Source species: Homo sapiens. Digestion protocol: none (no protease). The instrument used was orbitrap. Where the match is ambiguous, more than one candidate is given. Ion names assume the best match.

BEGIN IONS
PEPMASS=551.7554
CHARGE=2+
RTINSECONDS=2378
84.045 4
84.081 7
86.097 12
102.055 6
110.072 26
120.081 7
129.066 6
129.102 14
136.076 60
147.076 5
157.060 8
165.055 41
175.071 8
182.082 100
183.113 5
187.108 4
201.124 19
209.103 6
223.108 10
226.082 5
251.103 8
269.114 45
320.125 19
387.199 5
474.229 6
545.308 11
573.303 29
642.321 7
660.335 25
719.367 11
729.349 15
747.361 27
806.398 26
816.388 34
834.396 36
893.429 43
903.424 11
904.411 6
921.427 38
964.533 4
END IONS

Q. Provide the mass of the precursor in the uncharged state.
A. The expression (m/z − 1.00728) × 2 evaluates to 1101.496 Da.

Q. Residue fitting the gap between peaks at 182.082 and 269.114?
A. The two peaks differ by 87.032; this matches serine (S), residue mass 87.032.

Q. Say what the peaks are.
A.
m/z 182.082: y1 +Y
m/z 269.114: y2 +S
m/z 387.199: b3 +[Acetyl]-STR
m/z 474.229: b4 +S
m/z 573.303: b5 +V
m/z 660.335: b6 +S
m/z 747.361: b7 +S
m/z 834.396: b8 +S
m/z 921.427: b9 +S
m/z 251.103: y2-H2O
m/z 642.321: b6-H2O
m/z 729.349: b7-H2O
m/z 816.388: b8-H2O
m/z 903.424: b9-H2O
m/z 904.411: b9-NH3
m/z 102.055: a1
m/z 545.308: a5
m/z 719.367: a7
m/z 806.398: a8
m/z 893.429: a9
m/z 147.076: internal SS-CO
m/z 157.060: internal SS-H2O
m/z 175.071: internal SS
m/z 187.108: internal SV
m/z 136.076: immonium Y

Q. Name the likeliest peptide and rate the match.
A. [Acetyl]-STRSVSSSSY
Estimated probability: 0.99
Other contenders: nothing close

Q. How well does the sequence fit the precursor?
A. theoretical_mz=551.7542; error=+2.2 ppm.

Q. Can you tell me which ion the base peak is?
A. The peak at m/z 182.082 is the ion y1, which here means the last residue (Y), charge 1+.

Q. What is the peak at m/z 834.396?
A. m/z 834.396 is labelled b8, which refers to the first 8 residues (STRSVSSS), charge 1+.

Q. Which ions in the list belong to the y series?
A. y1 and y2.